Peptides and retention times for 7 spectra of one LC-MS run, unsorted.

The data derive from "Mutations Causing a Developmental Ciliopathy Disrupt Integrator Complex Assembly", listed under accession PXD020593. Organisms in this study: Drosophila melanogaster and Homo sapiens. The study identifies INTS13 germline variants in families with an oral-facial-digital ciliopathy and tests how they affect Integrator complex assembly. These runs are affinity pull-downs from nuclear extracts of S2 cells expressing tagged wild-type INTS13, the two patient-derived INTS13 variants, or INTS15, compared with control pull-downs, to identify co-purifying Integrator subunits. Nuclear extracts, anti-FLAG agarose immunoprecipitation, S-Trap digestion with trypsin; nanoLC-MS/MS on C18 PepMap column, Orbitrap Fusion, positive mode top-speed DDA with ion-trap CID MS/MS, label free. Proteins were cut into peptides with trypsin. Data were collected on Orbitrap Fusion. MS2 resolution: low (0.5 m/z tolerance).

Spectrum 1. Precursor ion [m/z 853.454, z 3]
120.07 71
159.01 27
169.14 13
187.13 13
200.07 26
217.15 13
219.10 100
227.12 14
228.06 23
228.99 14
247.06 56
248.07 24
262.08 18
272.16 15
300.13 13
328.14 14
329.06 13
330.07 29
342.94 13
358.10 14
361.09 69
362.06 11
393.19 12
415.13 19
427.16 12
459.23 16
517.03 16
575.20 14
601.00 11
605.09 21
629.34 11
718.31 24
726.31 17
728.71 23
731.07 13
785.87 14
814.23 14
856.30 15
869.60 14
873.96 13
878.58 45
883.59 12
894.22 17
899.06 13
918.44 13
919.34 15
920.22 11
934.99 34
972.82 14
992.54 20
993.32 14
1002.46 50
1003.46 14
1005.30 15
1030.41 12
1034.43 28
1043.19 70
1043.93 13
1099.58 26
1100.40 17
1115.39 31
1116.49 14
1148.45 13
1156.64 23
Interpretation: VFNLTDLWINNLLFHINNETK 0.99
Fragment annotation: {"immonium F": 120.07, "immonium W": 159.01, "a2": 219.10, "b2": 247.06, "y2": 248.07, "b3": 361.09, "b3 isotope": 362.06, "b5": 575.20, "y5": 605.09, "y6": 718.31, "y12(2+)": 728.71, "y13(2+)": 785.87, "y14(2+)": 878.58, "y15(2+)": 934.99, "y16(2+)": 992.54, "y8": 1002.46, "y8 isotope": 1003.46, "y17(2+)": 1043.19, "y18(2+)": 1099.58, "y9": 1115.39, "y9 isotope": 1116.49, "y19(2+)": 1156.64}
RT (min): 39.5

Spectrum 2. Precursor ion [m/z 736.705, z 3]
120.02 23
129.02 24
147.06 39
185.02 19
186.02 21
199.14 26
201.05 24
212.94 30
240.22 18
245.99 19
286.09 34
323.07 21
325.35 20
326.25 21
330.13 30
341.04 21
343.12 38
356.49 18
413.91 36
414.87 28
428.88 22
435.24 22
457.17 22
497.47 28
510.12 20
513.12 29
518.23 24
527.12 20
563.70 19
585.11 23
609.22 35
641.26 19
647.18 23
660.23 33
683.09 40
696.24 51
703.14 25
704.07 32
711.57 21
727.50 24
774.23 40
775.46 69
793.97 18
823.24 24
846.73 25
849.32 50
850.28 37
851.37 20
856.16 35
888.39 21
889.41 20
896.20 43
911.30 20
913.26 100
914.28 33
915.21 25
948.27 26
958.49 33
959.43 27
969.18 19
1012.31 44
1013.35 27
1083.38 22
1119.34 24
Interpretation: ADVVNAITEVLAVGC(cam)SVTM(ox)SR 0.99
Fragment annotation: {"b3": 286.09, "y8(2+) or b9(2+)": 457.17, "y4": 510.12, "b11(2+)": 563.70, "y5": 609.22, "b7": 683.09, "y6": 696.24, "y7": 856.16, "y8": 913.26, "y8 isotope": 914.28, "y9": 1012.31, "y9 isotope": 1013.35, "y10": 1083.38}
RT (min): 38.5

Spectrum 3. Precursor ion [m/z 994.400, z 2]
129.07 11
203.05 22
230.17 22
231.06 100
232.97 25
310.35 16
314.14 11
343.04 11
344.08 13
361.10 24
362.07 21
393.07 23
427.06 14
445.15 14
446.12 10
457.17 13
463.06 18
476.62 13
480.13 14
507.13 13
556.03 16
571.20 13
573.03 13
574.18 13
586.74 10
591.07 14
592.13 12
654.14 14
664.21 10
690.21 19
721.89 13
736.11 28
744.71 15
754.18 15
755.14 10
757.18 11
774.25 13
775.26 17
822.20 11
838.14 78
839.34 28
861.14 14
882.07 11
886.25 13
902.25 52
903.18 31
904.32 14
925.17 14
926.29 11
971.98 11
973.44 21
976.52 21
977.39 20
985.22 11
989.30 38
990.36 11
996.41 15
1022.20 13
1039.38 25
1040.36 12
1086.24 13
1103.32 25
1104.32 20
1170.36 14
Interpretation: TEMTQYMNSPSM(ox)NM(ox)YK 0.98
Fragment annotation: {"y1-18": 129.07, "a2": 203.05, "b2": 231.06, "b3-18": 344.08, "b3": 362.07, "b4-18": 445.15, "y3": 457.17, "b4": 463.06, "y4": 571.20, "b5": 591.07, "b6-18": 736.11, "b6": 754.18, "y7": 902.25, "y7 isotope": 903.18, "parent-18(2+)": 985.22, "y8": 989.30, "y8 isotope": 990.36, "b9": 1086.24, "y9": 1103.32, "y9 isotope": 1104.32}
RT (min): 18.1

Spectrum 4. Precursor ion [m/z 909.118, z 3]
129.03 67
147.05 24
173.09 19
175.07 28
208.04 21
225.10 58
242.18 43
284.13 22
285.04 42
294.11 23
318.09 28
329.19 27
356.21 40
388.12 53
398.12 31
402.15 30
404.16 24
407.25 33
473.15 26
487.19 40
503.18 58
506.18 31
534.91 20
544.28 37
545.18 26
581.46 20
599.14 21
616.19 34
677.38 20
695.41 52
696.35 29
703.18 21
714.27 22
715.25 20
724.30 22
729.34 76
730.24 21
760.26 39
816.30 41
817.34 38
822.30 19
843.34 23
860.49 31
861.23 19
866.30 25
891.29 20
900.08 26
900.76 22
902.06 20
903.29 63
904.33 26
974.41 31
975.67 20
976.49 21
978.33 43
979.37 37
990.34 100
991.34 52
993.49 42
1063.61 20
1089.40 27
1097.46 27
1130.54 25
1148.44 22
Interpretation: KLDGTSSATLSSLQSC(cam)VSSSGQAANLR 0.99
Fragment annotation: {"y1": 175.07, "b4(2+)": 208.04, "b2-17": 225.10, "b2": 242.18, "a3": 329.19, "y3": 402.15, "y4": 473.15, "y5": 544.28, "b14(2+)": 695.41, "y7": 729.34, "y7 isotope": 730.24, "b8": 760.26, "y8": 816.30, "b9-18": 843.34, "b9": 861.23, "b10": 974.41, "y10": 990.34, "y10 isotope": 991.34, "y11": 1089.40, "b12-18": 1130.54, "b12": 1148.44}
RT (min): 22.7

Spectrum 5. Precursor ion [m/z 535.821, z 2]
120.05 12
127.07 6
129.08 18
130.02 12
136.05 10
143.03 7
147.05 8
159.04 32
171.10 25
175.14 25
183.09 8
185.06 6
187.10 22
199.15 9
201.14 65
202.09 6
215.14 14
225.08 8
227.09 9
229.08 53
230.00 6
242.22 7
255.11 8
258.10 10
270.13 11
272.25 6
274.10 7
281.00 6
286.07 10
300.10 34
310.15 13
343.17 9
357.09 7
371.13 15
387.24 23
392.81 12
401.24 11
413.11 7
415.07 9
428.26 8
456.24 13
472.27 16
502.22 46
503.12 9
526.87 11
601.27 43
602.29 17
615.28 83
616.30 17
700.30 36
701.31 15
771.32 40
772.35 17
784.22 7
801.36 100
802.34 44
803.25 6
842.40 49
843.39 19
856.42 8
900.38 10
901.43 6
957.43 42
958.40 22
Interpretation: LGVWLDLVR 0.99
Fragment annotation: {"a2": 143.03, "immonium W": 159.04, "b2": 171.10, "y1": 175.14, "a3": 242.22, "b3": 270.13, "y2": 274.10, "y3": 387.24, "y6(2+)": 401.24, "b4": 456.24, "y4": 502.22, "y4 isotope": 503.12, "parent-18(2+)": 526.87, "y5": 615.28, "y5 isotope": 616.30, "y6": 801.36, "y6 isotope": 802.34, "y7": 900.38, "y7 isotope": 901.43, "y8": 957.43, "y8 isotope": 958.40}
RT (min): 30.9

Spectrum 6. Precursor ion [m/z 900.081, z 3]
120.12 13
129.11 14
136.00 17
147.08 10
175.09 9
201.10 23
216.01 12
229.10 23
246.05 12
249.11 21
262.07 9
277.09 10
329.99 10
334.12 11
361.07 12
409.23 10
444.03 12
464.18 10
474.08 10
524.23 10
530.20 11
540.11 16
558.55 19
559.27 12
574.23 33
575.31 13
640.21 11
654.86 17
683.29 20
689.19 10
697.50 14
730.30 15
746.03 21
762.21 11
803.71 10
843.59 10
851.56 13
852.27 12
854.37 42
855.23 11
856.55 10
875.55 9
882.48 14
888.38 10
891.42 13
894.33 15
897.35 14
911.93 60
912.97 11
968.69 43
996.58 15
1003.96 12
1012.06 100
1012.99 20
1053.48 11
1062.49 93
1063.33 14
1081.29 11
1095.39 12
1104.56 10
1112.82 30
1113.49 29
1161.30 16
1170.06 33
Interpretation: LDMNTTSLDTDEMDRTGIDLGATGR 0.99
Fragment annotation: {"y1": 175.09, "a2": 201.10, "b2": 229.10, "b4": 474.08, "y6": 574.23, "y7": 689.19, "y16(2+)": 854.37, "parent-18(3+)": 894.33, "y17(2+)": 911.93, "y18(2+)": 968.69, "b18-18(2+)": 996.58, "y19(2+)": 1012.06, "y20(2+)": 1062.49, "y21(2+)": 1113.49, "y22(2+)": 1170.06}
RT (min): 26.6

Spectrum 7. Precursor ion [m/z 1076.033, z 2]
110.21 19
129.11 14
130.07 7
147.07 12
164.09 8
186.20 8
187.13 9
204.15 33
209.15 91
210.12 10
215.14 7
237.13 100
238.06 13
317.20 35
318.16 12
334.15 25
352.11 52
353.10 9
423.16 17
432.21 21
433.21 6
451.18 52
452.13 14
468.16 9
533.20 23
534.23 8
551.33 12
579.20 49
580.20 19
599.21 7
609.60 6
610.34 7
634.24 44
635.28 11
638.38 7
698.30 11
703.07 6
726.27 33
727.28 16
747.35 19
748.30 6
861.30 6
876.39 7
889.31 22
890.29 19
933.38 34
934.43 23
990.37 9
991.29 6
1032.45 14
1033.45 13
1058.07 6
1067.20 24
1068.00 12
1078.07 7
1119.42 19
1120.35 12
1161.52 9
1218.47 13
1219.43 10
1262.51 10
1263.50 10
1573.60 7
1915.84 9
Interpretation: HVDVQFYTEVGEITTDLGK 0.99
Fragment annotation: {"y1-18": 129.11, "y1": 147.07, "y2-17": 187.13, "y2": 204.15, "a2": 209.15, "b2": 237.13, "y3": 317.20, "b3-18": 334.15, "b3": 352.11, "b3 isotope": 353.10, "a4": 423.16, "y4": 432.21, "b4": 451.18, "b4 isotope": 452.13, "y5": 533.20, "y5 isotope": 534.23, "a5 or b9-18(2+)": 551.33, "b5": 579.20, "b5 isotope": 580.20, "b10(2+)": 609.60, "y6": 634.24, "y6 isotope": 635.28, "b11(2+)": 638.38, "a6": 698.30, "b6": 726.27, "b6 isotope": 727.28, "y7": 747.35, "y7 isotope": 748.30, "a7": 861.30, "y8": 876.39, "b7": 889.31, "y9": 933.38, "y9 isotope": 934.43, "b8": 990.37, "b8 isotope": 991.29, "y10": 1032.45, "parent-18(2+)": 1067.20, "b9": 1119.42, "b9 isotope": 1120.35, "y11": 1161.52, "b10": 1218.47, "b10 isotope": 1219.43, "y12": 1262.51, "y12 isotope": 1263.50}
RT (min): 29.6